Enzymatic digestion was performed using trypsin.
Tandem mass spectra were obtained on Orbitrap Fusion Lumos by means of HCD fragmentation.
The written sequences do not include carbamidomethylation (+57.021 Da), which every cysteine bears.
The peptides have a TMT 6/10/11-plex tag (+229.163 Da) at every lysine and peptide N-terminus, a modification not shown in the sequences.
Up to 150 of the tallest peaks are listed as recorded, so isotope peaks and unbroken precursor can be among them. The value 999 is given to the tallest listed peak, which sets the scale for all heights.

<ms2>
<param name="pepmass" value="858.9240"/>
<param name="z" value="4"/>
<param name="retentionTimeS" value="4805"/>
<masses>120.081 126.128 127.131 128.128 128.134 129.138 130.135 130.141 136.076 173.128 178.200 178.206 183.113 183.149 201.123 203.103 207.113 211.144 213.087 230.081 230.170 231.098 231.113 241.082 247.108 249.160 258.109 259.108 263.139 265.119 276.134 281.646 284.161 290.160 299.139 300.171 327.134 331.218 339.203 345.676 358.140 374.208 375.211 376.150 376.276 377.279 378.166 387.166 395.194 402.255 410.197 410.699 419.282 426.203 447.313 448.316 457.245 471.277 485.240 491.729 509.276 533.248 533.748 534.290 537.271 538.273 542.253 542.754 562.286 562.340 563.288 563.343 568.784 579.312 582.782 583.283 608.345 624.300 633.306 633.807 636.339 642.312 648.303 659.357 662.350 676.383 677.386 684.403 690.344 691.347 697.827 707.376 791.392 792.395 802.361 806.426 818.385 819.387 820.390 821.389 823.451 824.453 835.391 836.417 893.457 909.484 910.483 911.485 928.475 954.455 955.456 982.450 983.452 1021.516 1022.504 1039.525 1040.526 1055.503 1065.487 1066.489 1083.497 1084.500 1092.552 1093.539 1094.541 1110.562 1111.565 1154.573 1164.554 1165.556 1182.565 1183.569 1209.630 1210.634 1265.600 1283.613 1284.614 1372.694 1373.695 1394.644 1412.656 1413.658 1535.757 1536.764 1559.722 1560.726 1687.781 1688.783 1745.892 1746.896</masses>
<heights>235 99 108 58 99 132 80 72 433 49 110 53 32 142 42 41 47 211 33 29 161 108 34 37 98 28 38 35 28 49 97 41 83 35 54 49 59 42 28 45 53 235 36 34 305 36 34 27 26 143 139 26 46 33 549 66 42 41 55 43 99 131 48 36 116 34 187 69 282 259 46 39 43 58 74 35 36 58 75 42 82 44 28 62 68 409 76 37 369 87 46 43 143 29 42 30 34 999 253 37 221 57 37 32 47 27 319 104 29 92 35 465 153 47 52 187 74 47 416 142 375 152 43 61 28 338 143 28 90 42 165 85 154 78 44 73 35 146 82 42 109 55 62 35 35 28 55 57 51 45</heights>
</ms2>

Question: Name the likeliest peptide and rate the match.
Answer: TACQEYTVTEFQPLYYVAESFNDAK [99%]

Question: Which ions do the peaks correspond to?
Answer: b5+ 819.387, y2+ 447.313, b6+ 982.450, immonium Y 136.076, b7-H2O+ 1065.487, y4+ 676.383, b7+ 1083.497, b4+ 690.344, y8+ 1110.562, y6+ 910.483, y1+ 376.276, b3+ 562.286, y3+ 562.340, b5+ isotope 820.390, immonium F 120.081, int(PLY) 374.208, y5+ 823.451, int(PL) 211.144, y7+ 1039.525, b8+ 1182.565, intact tag 230.170, y9+ 1209.630, b6+ isotope 983.452, b7+ isotope 1084.500, y10+ 1372.694, a5+ 791.392, y8+ isotope 1111.565, b2+ 402.255, int(PL-CO) 183.149, b7-H2O+ isotope 1066.489, tag reporter 129.138, int(PLYY) 537.271, b10+ 1412.656, int(TE) 231.098, tag reporter 127.131, y6+ isotope 911.485, tag reporter 126.128, tag reporter 128.134, int(YT-H2O) 247.108, int(FQ) 276.134, a6+ 954.455, b8-H2O+ 1164.554, b4+ isotope 691.347, b8+ isotope 1183.569, y10+ isotope 1373.695, int(PLYYV) 636.339, tag reporter 130.135, y9+ isotope 1210.634, y4+ isotope 677.386, y7+ isotope 1040.526, b9+ 1283.613, tag reporter 130.141, a4+ 662.350, y2+ isotope 448.316, y11+ 1535.757, y4-NH3+ 659.357, y8-NH3+ 1093.539, int(YY) 327.134, tag reporter 128.128, y5+ isotope 824.453, b12+ isotope 1688.783, b10+ isotope 1413.658, b12+ 1687.781, int(YY-CO) 299.139, y7-NH3+ 1022.504, y13+ 1745.892, int(YT) 265.119, int(TV-CO) 173.128, y6-NH3+ 893.457, a7+ 1055.503, y7-H2O+ 1021.516, b3+ isotope 563.288, y13+ isotope 1746.896, b9-H2O+ 1265.600, int(PLYYVA) 707.376, y8-H2O+ 1092.552, b5-NH3+ 802.361, int(TV) 201.123, b10-H2O+ 1394.644, b8-H2O+ isotope 1165.556, b1+ 331.218, int(TE-CO) 203.103, y3+ isotope 563.343, int(QE) 258.109, b5+ 2nd isotope 821.389, y1+ isotope 377.279, int(PLY) isotope 375.211, a3+ 534.290, y11+ isotope 1536.764, b11+ 1559.722, a6+ isotope 955.456, b9+ isotope 1284.614, int(TEF) 378.166, int(PLYY) isotope 538.273, int(TE-H2O) 213.087, int(YYV) 426.203, int(TV-H2O) 183.113, y5-NH3+ 806.426, a5+ isotope 792.395, y14-H2O++ 928.475, y8-NH3+ isotope 1094.541, a8+ 1154.573, b11+ isotope 1560.726, int(YV) 263.139, int(QPL) 339.203

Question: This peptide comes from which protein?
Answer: Phenylalanine-4-hydroxylase (Pah, P16331), residues 372 to 396.